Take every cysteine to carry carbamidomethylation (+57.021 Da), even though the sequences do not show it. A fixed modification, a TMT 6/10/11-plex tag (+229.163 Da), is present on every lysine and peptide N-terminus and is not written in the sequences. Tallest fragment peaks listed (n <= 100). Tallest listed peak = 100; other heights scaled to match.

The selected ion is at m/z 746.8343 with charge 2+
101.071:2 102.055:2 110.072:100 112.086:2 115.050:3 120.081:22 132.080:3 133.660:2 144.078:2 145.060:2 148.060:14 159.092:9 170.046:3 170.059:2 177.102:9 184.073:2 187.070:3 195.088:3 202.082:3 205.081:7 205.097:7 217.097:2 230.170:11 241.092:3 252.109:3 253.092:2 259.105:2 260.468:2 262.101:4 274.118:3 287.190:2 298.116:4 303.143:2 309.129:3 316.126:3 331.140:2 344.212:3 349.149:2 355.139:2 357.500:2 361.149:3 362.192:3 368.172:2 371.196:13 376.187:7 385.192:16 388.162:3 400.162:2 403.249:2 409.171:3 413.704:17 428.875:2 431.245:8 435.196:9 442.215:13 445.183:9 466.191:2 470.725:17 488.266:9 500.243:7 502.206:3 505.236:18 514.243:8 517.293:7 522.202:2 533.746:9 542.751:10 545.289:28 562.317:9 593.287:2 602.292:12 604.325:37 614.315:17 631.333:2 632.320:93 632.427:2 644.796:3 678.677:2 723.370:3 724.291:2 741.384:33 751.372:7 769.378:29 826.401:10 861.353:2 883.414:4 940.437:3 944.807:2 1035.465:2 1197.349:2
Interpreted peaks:
mz,ion
102.055,imm E
110.072,imm H
115.050,internal GG
120.081,imm F
145.060,internal GS
148.060,y1
177.102,internal GF-28
184.073,internal GSG-18
187.070,y2-18
195.088,internal HG
202.082,internal GSG
205.081,y2
205.097,internal GF
230.170,tag ion
252.109,internal HGG
259.105,internal GSGG
262.101,y3
287.190,b1
309.129,internal HGGG
344.212,b2
349.149,internal GSGF
403.249,a3
409.171,y4
413.704,b8^2
431.245,b3
442.215,b9^2
466.191,y5
470.725,b10^2
488.266,b4
505.236,b11-18^2
514.243,b11^2
517.293,a5
533.746,b12-18^2
542.751,b12^2
545.289,b5
604.325,a6
614.315,b6-18
632.320,b6
644.796,b14^2
724.291,y9
741.384,a7
751.372,b7-18
769.378,b7
826.401,b8
861.353,y10
883.414,b9
940.437,b10
Top candidate: GGSGGSHGGGSGFGGE (confidence 99%)
Molecular formula: C57[13C]4H90N19[15N]O24
Calculated monoisotopic mass: 1491.6541 Da
Intensity explained: 78%
Bond coverage: 15 of 15
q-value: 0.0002
Protein match: Keratin, type I cytoskeletal 9 (KRT9, P35527)
Location: 580-595
Cleavage: one end was not made by the enzyme

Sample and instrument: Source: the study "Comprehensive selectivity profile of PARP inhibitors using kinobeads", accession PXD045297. Species: Homo sapiens. Kinobeads competition pull-down with PARP inhibitors (olaparib, talazoparib, niraparib) in a lysate mix of human cell lines and placenta, in a 9-point dose-response with TMT quantification. The aim is to find kinase off-targets of each inhibitor. Sample details: material: lysate mix of HEK293, K-562, HepG2 cells and placenta; method: kinobeads pull-down, TMT labelled. Proteins were digested with trypsin.